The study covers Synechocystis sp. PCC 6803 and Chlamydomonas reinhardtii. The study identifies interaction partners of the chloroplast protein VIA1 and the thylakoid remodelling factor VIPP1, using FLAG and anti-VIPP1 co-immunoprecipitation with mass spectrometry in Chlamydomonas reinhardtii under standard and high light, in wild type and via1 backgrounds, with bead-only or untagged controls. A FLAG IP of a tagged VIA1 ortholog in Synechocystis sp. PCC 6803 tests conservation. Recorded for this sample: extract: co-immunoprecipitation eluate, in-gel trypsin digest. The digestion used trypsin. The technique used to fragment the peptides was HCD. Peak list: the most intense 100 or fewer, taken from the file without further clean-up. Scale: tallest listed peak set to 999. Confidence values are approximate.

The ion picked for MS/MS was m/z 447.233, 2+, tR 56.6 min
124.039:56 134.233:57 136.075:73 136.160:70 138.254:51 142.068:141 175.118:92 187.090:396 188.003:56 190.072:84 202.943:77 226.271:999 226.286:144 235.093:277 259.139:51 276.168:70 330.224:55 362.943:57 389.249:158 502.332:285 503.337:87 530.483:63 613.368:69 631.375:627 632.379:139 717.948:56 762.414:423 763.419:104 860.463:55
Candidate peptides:
* MMEIITR (secure, 99%)
Elemental formula: C37H68N10O11S2 | Matched intensity: 49% | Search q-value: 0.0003 | Protein: Small ribosomal subunit protein eS1 (CHLREDRAFT_168484, A8HS48) | Taxon: Chlamydomonas reinhardtii | Neutral mass: 892.451 Da | Residues whose order the peaks leave open: none
Fragment matches: y5+ 631.375 | y6+ 762.414 | y4+ 502.332 | a2+ 235.093 | y3+ 389.249 | y5+ M+1 632.379 | y6+ M+1 763.419 | y1+ 175.118 | y4+ M+1 503.337 | y2+ 276.168 | y5-H2O+ 613.368 | y2-NH3+ 259.139